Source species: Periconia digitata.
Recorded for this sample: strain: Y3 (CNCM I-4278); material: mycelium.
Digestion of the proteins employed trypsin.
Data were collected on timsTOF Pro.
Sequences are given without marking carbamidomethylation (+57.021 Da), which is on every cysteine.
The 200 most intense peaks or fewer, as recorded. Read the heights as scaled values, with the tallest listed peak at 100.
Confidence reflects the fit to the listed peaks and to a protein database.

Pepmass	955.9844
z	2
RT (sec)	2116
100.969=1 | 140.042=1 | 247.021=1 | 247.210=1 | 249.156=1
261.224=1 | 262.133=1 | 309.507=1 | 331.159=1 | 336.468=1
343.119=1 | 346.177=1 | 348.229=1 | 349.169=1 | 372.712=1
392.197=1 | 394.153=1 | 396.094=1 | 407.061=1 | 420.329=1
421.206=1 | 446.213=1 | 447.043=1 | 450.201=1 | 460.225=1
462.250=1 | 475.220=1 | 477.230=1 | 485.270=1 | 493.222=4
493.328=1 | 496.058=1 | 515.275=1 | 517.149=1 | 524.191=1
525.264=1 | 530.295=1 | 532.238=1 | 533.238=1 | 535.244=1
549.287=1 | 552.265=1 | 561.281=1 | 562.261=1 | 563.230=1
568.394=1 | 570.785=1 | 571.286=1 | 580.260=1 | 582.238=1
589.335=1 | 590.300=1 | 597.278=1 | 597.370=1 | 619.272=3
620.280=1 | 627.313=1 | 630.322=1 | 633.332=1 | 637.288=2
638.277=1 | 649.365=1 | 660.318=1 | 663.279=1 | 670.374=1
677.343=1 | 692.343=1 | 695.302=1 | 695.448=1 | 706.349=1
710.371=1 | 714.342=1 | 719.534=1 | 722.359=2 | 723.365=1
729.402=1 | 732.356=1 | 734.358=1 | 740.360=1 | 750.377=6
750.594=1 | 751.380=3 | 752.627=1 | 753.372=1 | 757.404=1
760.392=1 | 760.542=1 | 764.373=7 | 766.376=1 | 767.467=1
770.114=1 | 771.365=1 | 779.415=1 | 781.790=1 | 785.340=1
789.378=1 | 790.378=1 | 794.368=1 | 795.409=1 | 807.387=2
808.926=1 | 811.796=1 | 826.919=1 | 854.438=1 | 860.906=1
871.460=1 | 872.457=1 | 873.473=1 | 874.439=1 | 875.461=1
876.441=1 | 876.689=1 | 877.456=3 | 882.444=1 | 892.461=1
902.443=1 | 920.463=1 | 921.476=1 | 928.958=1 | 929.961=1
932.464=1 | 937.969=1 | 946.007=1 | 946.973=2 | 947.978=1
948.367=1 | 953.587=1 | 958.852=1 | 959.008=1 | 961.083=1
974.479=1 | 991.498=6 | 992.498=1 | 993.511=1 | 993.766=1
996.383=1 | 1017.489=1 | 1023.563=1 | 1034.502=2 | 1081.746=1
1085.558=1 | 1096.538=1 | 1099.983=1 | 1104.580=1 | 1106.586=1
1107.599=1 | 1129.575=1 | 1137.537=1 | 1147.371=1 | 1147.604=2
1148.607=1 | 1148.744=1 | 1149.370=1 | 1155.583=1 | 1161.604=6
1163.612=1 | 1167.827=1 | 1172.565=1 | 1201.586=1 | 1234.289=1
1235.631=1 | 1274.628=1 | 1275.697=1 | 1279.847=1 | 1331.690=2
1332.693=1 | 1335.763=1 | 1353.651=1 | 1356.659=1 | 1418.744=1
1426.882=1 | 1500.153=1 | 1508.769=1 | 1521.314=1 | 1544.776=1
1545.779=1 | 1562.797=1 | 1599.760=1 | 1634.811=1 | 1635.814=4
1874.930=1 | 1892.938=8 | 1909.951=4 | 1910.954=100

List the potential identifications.
1) YLDTSGLGLNISQSLSDK (99%)

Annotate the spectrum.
[(249.156, "a2"), (262.133, "y2"), (331.159, "y3-H2O"), (349.169, "y3"), (462.250, "y4"), (475.220, "b4-H2O"), (493.222, "b4"), (549.287, "y5"), (552.265, "a5"), (562.261, "b5-H2O"), (580.260, "b5"), (619.272, "b6-H2O"), (620.280, "b6-H2O iso1"), (637.288, "b6"), (660.318, "y6-NH3"), (677.343, "y6"), (732.356, "b7-H2O"), (750.377, "b7"), (751.380, "b7 iso1"), (760.392, "y15^2+"), (764.373, "y7"), (789.378, "b8-H2O"), (790.378, "b8-H2O iso1"), (807.387, "b8"), (874.439, "y17^2+"), (877.456, "y8"), (902.443, "b9-H2O"), (920.463, "b9"), (946.973, "precursor-H2O^2+"), (974.479, "y9-NH3"), (991.498, "y9"), (992.498, "y9 iso1"), (1017.489, "b10-NH3"), (1034.502, "b10"), (1104.580, "y10"), (1129.575, "b11-H2O"), (1147.604, "b11"), (1148.607, "b11 iso1"), (1161.604, "y11"), (1331.690, "y13"), (1332.693, "y13 iso1"), (1418.744, "y14"), (1544.776, "b15-H2O"), (1545.779, "b15-NH3"), (1562.797, "b15"), (1634.811, "y16"), (1910.954, "precursor")]

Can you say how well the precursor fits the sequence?
The calculated m/z is 955.9889, so the error is -4.7 ppm.

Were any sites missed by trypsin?
No, none.